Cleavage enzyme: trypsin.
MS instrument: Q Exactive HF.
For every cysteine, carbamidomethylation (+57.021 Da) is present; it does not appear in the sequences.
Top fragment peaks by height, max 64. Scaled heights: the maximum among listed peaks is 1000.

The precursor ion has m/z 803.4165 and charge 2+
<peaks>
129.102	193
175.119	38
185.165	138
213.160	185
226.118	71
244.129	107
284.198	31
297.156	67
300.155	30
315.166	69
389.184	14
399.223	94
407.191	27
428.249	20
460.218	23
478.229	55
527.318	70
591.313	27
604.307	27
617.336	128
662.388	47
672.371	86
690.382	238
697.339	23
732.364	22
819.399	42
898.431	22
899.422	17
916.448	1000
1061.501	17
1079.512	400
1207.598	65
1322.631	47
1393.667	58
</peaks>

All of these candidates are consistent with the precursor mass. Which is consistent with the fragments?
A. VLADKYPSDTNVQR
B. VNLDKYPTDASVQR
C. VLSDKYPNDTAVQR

A, sequence VLADKYPSDTNVQR. Matched ions (b and y): 16 for A, 1 for B and 4 for C.

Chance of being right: 0.99
Peak assignments:
ion	m/z
y1+	175.119
y5+	617.336
y6+	732.364
y7+	819.399
y8+	916.448
y9+	1079.512
y10+	1207.598
y10++	604.307
y11+	1322.631
y12+	1393.667
y12++	697.339
b2+	213.160
b3+	284.198
b4+	399.223
b5+	527.318
b6+	690.382
y8-H2O+	898.431
y8-NH3+	899.422
y9-H2O+	1061.501
b6-H2O+	672.371
a2+	185.165
a6+	662.388
internal DK	244.129
internal LAD	300.155
internal ADK	315.166
internal DKY	407.191
internal LADK	428.249
internal ADKY	478.229